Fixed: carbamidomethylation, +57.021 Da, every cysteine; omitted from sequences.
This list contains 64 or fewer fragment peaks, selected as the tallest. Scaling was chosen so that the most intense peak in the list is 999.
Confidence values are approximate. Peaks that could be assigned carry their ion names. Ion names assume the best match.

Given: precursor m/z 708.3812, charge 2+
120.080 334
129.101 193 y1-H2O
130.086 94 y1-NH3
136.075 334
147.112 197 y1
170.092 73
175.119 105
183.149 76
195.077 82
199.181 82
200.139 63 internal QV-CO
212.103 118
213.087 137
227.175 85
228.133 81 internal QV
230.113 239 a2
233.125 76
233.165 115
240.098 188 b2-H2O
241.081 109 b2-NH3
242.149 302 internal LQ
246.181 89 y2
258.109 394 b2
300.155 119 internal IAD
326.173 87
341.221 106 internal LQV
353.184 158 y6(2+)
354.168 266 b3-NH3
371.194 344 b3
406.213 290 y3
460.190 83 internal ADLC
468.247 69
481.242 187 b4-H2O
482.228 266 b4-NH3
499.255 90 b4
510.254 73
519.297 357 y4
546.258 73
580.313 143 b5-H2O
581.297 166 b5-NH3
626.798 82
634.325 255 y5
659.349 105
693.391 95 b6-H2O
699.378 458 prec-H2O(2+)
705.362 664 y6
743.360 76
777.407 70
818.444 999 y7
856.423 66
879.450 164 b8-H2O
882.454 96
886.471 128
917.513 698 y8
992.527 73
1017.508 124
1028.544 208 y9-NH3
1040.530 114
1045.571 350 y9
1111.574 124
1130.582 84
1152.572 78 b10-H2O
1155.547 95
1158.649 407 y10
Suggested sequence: QELQVIADLCVK
ID confidence: near certain
Mods: only the fixed ones; Calculated monoisotopic mass: 1414.7490 Da; Error: -0.8 ppm; Bond coverage: 10 of 11; Species: Mus musculus; Observed mass: 1414.748 Da

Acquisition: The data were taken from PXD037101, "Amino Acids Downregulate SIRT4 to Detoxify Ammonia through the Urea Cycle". The specimen is from Mus musculus. Digestion of the proteins employed trypsin. Fragmentation was carried out by HCD, with Orbitrap Fusion Lumos as the instrument.